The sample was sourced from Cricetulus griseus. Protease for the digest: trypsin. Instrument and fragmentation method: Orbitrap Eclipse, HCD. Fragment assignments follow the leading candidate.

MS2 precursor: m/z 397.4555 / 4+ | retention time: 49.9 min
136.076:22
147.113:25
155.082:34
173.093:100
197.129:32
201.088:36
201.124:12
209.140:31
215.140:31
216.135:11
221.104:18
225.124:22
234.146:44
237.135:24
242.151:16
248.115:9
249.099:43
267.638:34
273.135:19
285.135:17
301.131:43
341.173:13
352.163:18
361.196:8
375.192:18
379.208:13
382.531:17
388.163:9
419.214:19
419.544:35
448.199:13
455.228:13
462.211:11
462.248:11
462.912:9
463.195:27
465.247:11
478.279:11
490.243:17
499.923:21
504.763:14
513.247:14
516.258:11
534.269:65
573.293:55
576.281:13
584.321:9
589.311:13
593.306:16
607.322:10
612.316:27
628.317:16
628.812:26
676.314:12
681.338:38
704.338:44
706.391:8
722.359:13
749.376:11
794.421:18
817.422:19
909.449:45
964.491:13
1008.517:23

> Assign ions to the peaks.
imm(Y) (136.08) | y(1) (147.11) | a(2) (173.09) | b(2) (201.09) | internal HV-CO (209.14) | y(2)-H2O (216.14) | y(2) (234.15) | internal HV (237.14) | internal LQ (242.15) | y(4)^2 (267.64) | internal HY-CO (273.14) | internal FH (285.14) | internal HY (301.13) | y(5)^2 (341.17) | internal HVD (352.16) | internal LQH (379.21) | y(9)^3 (382.53) | internal HYS (388.16) | internal FHY (448.20) | y(7)^2 (455.23) | y(11)^3 (462.91) | internal HVDL (465.25) | internal LQHV (478.28) | y(8)^2 (504.76) | internal DLFH (513.25) | y(4)-H2O (516.26) | y(4) (534.27) | y(9)^2 (573.29) | y(10)-H2O^2 (628.32) | y(10)-NH3^2 (628.81) | y(5) (681.34) | y(12)-H2O^2 (749.38) | y(6) (794.42) | y(7) (909.45) | y(8) (1008.52)

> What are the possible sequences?
#1 AELQHVDLFHYSK, 99%

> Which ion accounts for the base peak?
Peak at m/z 173.093, assigned a(2): the first 2 residues (AE), charge 1+, minus CO.

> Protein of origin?
Procollagen-lysine,2-oxoglutarate 5-dioxygenase 1 (H671_2g5902, A0A061II70), residues 320 to 332; the same sequence is also encoded elsewhere (other genes: 2).